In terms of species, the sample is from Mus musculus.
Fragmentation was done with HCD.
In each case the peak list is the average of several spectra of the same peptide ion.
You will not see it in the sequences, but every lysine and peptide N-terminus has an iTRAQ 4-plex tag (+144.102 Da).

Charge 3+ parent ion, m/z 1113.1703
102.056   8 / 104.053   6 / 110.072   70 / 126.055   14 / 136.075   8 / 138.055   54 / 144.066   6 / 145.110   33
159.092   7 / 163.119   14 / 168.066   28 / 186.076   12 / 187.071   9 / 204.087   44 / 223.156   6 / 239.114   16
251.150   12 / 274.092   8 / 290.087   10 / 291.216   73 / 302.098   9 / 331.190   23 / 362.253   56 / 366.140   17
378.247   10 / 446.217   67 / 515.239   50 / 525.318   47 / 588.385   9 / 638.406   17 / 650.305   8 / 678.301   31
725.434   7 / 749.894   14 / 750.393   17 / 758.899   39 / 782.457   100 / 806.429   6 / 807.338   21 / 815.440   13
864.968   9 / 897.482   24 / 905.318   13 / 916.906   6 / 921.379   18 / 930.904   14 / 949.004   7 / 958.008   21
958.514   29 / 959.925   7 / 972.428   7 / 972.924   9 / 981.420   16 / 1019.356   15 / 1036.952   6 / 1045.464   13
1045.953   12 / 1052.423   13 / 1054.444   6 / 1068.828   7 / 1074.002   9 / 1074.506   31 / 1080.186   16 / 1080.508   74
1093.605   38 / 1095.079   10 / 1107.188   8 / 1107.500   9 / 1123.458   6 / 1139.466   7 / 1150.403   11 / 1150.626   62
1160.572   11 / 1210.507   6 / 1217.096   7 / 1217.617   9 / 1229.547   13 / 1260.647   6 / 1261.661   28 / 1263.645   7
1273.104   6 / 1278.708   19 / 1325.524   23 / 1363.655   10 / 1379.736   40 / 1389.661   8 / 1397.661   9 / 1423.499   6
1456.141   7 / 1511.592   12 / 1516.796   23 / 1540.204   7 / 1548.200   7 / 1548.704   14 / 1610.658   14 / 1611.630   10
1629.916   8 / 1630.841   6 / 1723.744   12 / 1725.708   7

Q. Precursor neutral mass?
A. Multiplying (m/z − 1.00728) by 3 gives a neutral mass of 3336.489 Da.

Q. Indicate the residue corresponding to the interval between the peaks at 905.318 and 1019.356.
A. For a gap of 114.038, the match is asparagine (N), with residue mass 114.043.

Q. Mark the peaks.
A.
102.056 E immonium
104.053 M immonium
110.072 H immonium
136.075 Y immonium
145.110 whole tag
159.092 W immonium
187.071 int AD
223.156 int LH-CO
239.114 int HT
251.150 int LH
291.216 y1+
302.098 int DGE
331.190 b1+
362.253 y2+
446.217 b2+
515.239 b3-H3PO4+
525.318 y3+
638.406 y4+
678.301 b4-H3PO4+
725.434 y5+
749.894 y13-H2O++
750.393 y13-NH3++
758.899 y13++
782.457 y6+
806.429 y14-H2O++
807.338 b5-H3PO4+
815.440 y14++
864.968 y15++
897.482 y7+
905.318 b5+
921.379 b6-H3PO4+
930.904 b15-H3PO4++
949.004 y17-H2O++
958.008 y17++
958.514 y17++ isotope
981.420 b16-H3PO4++
1019.356 b6+
1045.464 b17-H3PO4++
1045.953 b17-H3PO4++ isotope
1052.423 b7-H3PO4+
1080.508 p-H3PO4+++
1093.605 y9+
1107.500 p-NH3+++
1139.466 b8-H3PO4+
1150.403 b7+
1150.626 y10+
1210.507 b9-H3PO4+
1217.096 y22++
1217.617 y22++ isotope
1229.547 b21-H3PO4++
1261.661 y11-NH3+
1273.104 y23-NH3++
1325.524 b10-H3PO4+
1379.736 y12+
1397.661 y25-H3PO4++
1423.499 b10+
1511.592 b12-H3PO4+
1516.796 y13+
1610.658 b13-H3PO4+
1723.744 b14-H3PO4+

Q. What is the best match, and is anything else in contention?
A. WDS(ph)YENMSADGEVLHTQGPVDGSLYAK (99%)

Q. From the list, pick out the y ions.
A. y1, y2, y3, y4, y5, y6, y7, y9, y10, y12, y13, y14, y15, y17 and y22.